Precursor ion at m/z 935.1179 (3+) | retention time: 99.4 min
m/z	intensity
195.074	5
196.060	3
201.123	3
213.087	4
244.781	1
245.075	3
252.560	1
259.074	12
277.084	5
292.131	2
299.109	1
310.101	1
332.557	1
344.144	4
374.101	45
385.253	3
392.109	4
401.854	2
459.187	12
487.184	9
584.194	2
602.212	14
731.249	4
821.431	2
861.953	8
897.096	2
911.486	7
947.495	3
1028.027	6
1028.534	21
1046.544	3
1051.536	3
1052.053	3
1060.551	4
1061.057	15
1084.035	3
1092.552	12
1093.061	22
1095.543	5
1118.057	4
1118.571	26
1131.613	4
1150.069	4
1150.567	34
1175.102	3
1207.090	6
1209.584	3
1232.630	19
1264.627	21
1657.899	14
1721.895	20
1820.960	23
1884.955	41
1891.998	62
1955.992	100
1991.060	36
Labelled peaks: y3 385.253, y15 1721.895, y16 1884.955, y17 1955.992, y18 2+ 1028.027, y19 2+ 1092.552, y20 2+ 1150.069, b2 277.084, b3 392.109, y15-CH4SO 1657.899, y16-CH4SO 1820.960, y17-CH4SO 1891.998, y18-CH4SO 1991.060, y19-CH4SO 2+ 1060.551, y19-NH3 2+ 1084.035, b2-CH4SO 213.087, b2-H2O 259.074, b3-H2O 374.101, b4-H2O 487.184, b5-H2O 602.212, b6-H2O 731.249, int TV 201.123, int DE 245.075, int DLD 344.144, y19 2+ isotope 1093.061
Sequence: EM(+15.99)DLDEVAYGFLTVANETM(+15.99)TRPIR
Certainty: good
Chemical formula: C120H191N31O42S2
Monoisotopic mass: 2802.3204 Da
Precursor error: +4.1 ppm
Share of listed intensity explained: 67%
Bonds covered: 9 of 23
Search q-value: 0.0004
Protein: 5-oxoprolinase (SMACR_03136, A0A8S8ZXX1)
Taxon: Sordaria macrospora
Residues whose order the peaks leave open: E1-M2, G10-R21, P22-R24

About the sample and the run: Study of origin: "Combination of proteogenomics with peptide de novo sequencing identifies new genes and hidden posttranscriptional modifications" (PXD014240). Taxonomy: Sordaria macrospora. Recorded for this sample: strain: R19027 (wild type); genotype: wild type; genome: PRJNA391581; material: mycelium; time: 7 days; medium: BMM liquid medium; method: trypsin digestion, pH 8. Enzyme used for proteolysis: trypsin.